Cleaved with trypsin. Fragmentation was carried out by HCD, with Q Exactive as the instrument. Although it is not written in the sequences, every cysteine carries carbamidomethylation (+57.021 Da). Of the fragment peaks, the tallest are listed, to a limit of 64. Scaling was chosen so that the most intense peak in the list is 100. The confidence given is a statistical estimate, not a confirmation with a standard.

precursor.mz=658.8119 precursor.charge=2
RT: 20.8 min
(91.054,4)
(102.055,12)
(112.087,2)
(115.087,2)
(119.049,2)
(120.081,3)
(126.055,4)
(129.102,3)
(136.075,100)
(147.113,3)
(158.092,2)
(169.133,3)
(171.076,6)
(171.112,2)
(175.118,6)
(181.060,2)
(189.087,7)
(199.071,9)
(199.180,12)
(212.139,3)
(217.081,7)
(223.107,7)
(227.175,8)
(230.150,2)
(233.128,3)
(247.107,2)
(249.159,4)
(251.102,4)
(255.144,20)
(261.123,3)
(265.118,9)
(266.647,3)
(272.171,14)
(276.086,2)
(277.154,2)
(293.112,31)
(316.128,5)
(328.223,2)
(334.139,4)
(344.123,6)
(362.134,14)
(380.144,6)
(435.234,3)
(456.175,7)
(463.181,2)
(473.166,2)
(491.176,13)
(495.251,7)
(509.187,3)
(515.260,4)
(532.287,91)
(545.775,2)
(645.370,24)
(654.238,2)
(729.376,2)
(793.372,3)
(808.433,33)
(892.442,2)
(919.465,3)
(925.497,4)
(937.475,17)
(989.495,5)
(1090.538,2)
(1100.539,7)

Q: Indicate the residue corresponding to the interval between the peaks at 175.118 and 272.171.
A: For a gap of 97.053, the match is proline (P), with residue mass 97.053.

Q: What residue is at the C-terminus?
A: R = arginine.

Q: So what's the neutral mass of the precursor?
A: Neutral mass: 1315.609 Da; formula: (m/z − 1.00728) × 2.

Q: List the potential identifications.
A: ESYEYIPYPR 99%

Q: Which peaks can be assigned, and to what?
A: 136.075 is immonium Y | 532.287 is y4 | 808.433 is y6 | 293.112 is int YE | 645.370 is y5 | 255.144 is y2-NH3 | 937.475 is y7 | 362.134 is b3-H2O | 272.171 is y2 | 491.176 is b4-H2O | 102.055 is a1 | 199.071 is b2-H2O | 265.118 is int YE-CO | 217.081 is b2 | 223.107 is int SY-CO | 189.087 is a2 | 1100.539 is y8 | 456.175 is int YEY | 380.144 is b3 | 175.118 is y1 | 251.102 is int SY | 249.159 is int YI-CO | 515.260 is y4-NH3 | 509.187 is b4 | 261.123 is int PY | 435.234 is y3 | 919.465 is y7-H2O | 233.128 is int PY-CO | 112.087 is immonium R-NH3 | 654.238 is b5-H2O | 158.092 is y1-NH3 | 277.154 is int YI
Likely co-fragmented peptide: LITPVAM(+15.99)EEGLK (2+), giving 147.113 is y1 | 227.175 is b2 | 328.223 is b3 | 793.372 is y7 | 892.442 is y8 | 989.495 is y9 | 1090.538 is y10